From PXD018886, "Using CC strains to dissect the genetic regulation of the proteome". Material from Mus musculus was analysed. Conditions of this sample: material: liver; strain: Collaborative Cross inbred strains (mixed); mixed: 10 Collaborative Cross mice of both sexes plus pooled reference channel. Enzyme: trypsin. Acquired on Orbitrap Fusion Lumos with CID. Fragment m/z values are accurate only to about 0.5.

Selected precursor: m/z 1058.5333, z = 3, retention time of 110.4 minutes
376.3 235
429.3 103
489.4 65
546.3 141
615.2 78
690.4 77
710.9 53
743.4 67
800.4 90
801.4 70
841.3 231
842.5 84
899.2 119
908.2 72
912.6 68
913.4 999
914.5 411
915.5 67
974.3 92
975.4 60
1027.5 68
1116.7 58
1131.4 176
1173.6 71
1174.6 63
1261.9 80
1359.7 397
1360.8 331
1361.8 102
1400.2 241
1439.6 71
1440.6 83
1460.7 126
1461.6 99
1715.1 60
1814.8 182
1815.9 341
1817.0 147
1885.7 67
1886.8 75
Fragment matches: y1 +K(+229.16) (376.3), y2 +L (489.4), y3 +G (546.3), y5 +GS (690.4), y6 +C(+47.98) (841.3), y11 (1460.7), y14 +PAW (1814.8), y14^2 (908.2), y18^2 (1131.4), b2 +(+229.16)-QA (429.3), b6 (743.4), b7 +G (800.4), b8 +I (913.4), b10 +PY (1173.6), b12 +SV (1359.7), y14-18^2 (899.2), y6 13C (842.5), b8 13C (914.5), b10 13C (1174.6), b12 13C (1360.8), y11 13C (1461.6)
Top hit: (+229.16)-QASVGAGIPYSVPAWSC(+57.02)QMIC(+47.98)GSGLK(+229.16)
How sure: very likely, 90%
Next best: nothing close
Monoisotopic mass: 3172.5761 Da | Share of listed intensity explained: 69% | Precursor neutral mass: 3172.578 Da